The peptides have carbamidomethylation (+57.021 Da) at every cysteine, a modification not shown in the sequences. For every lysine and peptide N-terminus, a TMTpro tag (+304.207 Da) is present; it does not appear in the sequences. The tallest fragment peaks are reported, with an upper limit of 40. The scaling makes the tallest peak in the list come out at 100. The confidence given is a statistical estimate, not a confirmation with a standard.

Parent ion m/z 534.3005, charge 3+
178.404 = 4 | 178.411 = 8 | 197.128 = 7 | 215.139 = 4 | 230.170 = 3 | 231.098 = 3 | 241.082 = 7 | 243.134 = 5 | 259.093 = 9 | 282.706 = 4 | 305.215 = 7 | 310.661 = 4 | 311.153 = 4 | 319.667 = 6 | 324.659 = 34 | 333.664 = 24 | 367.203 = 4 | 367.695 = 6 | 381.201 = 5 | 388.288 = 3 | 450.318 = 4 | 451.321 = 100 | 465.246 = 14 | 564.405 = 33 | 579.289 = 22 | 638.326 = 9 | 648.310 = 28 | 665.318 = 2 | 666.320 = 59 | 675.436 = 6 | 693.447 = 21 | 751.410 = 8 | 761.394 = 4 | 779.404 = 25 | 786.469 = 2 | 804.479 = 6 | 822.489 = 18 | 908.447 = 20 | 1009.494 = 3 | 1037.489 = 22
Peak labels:
y1 451.32
y2 564.41
y2++ 282.71
y3 693.45
y4 822.49
b1 465.25
b2 579.29
b3 666.32
b4 779.40
b5 908.45
b6 1037.49
y3-H2O 675.44
y4-H2O 804.48
b3-H2O 648.31
b4-H2O 761.39
a3 638.33
a4 751.41
a6 1009.49
internal-LE-CO 215.14
internal-EE-CO 231.10
internal-EE-H2O 241.08
internal-LE 243.13
internal-EE 259.09
intact tag 305.22
Top hit: CNSLEEIK
Est. probability: 0.99
Mass error: +0.6 ppm
Explained intensity: 78%
From protein: Spectrin alpha chain, non-erythrocytic 1 (SPTAN1, Q13813)
Location: 2120-2127
Taxon: Homo sapiens
Precursor neutral mass: 1599.880 Da

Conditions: The sample material stems from Homo sapiens. Experimental condition: strain: HCT116; material: cell lysate; extract: soluble fraction after 48-58 °C heat gradient; multiplexed treatments: water control, O-acetyl-ADP-ribose, ADP-ribose, nicotinamide, NAD, AMP (1 mM each). Proteins were subjected to digestion with trypsin. Note that the data were acquired on Orbitrap Fusion Lumos with HCD fragmentation.